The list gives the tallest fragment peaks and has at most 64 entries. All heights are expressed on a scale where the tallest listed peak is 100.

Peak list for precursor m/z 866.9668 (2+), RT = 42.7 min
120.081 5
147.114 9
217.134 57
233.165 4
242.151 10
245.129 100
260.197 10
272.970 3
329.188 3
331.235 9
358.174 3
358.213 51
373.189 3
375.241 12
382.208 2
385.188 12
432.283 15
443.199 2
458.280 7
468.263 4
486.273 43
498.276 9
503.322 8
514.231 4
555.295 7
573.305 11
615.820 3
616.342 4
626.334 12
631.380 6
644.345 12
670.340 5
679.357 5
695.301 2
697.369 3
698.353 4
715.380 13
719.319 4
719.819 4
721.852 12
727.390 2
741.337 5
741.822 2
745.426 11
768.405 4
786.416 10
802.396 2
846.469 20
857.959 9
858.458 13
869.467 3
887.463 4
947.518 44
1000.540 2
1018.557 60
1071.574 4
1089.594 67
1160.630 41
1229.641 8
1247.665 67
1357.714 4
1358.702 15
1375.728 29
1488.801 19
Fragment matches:
147.114 → y1
260.197 → y2
331.235 → y3
432.283 → y4
503.322 → y5
631.380 → y6
745.426 → y7
846.469 → y8
947.518 → y9
1018.557 → y10
1089.594 → y11
1160.630 → y12
1247.665 → y13
1375.728 → y14
1488.801 → y15
245.129 → b2
358.213 → b3
486.273 → b4
573.305 → b5
644.345 → b6
715.380 → b7
786.416 → b8
887.463 → b9
1000.540 → y10-H2O
1071.574 → y11-H2O
615.820 → y13-NH3++
1357.714 → y14-H2O
1358.702 → y14-NH3
679.357 → y14-H2O++
468.263 → b4-H2O
555.295 → b5-H2O
626.334 → b6-H2O
697.369 → b7-H2O
698.353 → b7-NH3
768.405 → b8-H2O
217.134 → a2
458.280 → a4
857.959 → parent-H2O++
858.458 → parent-NH3++
242.151 → int LQ
358.174 → int QSAA
120.081 → immonium F
Interpretation: PFLQSAAATTNQATALK, 99%
Mods: none | Formula: C76H125N21O25 | Calculated monoisotopic mass: 1731.9155 Da | Precursor error: +2.0 ppm | Cleavages seen: 15 of 16

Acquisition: Biological source: Homo sapiens. enzyme=trypsin. Fragment ions were generated by HCD.